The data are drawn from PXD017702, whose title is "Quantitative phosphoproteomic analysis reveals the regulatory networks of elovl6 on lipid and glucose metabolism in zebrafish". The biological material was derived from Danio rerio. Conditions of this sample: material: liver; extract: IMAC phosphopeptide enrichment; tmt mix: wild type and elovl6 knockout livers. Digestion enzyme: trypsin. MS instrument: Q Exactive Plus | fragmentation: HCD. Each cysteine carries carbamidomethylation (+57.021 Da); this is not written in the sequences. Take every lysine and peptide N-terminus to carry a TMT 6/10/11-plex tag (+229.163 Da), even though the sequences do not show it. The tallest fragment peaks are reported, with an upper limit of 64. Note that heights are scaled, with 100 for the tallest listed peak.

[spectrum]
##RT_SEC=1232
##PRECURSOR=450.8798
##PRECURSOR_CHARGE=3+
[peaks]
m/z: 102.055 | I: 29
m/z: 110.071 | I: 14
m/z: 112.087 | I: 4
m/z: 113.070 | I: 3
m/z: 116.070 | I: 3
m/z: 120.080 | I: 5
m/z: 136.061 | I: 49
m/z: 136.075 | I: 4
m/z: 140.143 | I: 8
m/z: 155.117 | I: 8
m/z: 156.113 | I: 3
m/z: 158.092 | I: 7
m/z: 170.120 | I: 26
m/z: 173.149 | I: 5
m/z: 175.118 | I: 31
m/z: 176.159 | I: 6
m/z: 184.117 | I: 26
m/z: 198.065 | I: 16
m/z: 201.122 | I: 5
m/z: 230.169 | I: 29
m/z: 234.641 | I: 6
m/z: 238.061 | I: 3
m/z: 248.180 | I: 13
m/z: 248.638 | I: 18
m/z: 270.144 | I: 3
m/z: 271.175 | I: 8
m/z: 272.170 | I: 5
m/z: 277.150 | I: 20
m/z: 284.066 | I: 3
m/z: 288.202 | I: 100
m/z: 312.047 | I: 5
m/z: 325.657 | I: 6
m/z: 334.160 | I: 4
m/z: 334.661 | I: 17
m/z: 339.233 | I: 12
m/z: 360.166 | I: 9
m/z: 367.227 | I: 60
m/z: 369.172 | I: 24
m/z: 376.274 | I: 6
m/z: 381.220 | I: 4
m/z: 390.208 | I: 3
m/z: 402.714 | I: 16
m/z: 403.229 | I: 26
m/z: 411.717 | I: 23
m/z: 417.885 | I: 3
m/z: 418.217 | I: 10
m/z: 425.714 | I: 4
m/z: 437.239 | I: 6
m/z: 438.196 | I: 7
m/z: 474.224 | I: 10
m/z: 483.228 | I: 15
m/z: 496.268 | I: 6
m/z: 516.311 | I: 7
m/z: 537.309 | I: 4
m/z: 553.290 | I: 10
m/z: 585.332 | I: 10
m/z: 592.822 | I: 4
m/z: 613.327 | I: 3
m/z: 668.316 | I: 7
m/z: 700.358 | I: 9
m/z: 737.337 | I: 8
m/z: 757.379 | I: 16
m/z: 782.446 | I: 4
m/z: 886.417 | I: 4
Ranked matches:
  HEGDS(ph)LDLR	99%
Elemental formula: C50[13C]4H89N15[15N]O22P
Precursor error: -0.3 ppm
Matched intensity: 65%
Backbone bonds with an ion: 8 of 8
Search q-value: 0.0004
Measured neutral mass: 1349.618 Da
Residues whose order the peaks leave open: none
Annotated peaks:
288.202 → y2
367.227 → b1
175.118 → y1
102.055 → imm E
230.169 → tag ion
403.229 → y3
184.117 → b1²⁺
369.172 → b5-H3PO4²⁺
277.150 → b3²⁺
248.638 → b2²⁺
334.661 → b4²⁺
757.379 → y7-H3PO4
483.228 → b7-H3PO4²⁺
110.071 → imm H
339.233 → a1
418.217 → precursor-H3PO4³⁺
553.290 → b3
585.332 → y5-H3PO4
700.358 → y6-H3PO4
737.337 → b5-H3PO4
271.175 → y2-NH3
668.316 → b4
158.092 → y1-NH3
516.311 → y4
325.657 → b4-H2O²⁺
496.268 → b2
112.087 → imm R-NH3
425.714 → b6-H3PO4²⁺
886.417 → y8-H3PO4